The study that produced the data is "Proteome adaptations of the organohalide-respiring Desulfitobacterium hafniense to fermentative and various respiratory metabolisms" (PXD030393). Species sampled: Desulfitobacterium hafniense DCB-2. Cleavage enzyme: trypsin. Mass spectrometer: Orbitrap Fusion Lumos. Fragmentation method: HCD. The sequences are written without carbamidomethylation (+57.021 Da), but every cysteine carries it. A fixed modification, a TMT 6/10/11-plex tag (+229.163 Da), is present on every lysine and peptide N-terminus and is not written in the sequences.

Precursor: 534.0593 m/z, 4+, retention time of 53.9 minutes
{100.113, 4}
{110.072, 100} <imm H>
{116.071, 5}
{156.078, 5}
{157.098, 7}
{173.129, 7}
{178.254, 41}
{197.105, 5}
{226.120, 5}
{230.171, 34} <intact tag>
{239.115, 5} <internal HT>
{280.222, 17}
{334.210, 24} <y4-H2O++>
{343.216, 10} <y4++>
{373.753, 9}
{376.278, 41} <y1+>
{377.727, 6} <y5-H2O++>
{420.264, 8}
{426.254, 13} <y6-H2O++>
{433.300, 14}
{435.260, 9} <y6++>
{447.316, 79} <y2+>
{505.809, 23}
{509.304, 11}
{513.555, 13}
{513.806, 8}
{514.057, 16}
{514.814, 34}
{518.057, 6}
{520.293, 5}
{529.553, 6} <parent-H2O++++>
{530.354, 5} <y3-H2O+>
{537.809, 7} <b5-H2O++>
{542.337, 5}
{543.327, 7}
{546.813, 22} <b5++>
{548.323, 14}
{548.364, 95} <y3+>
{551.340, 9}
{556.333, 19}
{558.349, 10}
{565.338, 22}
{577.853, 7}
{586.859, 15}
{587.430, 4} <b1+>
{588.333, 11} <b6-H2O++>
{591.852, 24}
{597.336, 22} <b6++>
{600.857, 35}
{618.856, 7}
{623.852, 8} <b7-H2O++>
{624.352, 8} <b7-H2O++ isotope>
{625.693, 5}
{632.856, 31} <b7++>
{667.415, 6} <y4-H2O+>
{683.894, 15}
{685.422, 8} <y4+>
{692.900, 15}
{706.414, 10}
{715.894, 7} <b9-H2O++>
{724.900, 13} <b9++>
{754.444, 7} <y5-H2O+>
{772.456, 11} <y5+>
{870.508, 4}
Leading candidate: KM[+31.9898]NIDTAPSHTAK, probability 0.85
Mods: dioxidation on M2; Chemical formula: C83[13C]12H160N21[15N]3O28S; Calculated mass: 2132.1868 Da; Precursor mass error: +10.0 ppm; Intensity explained: 56%; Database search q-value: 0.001; Neutral mass: 2132.208 Da; Stretches of unproven order: M2-D5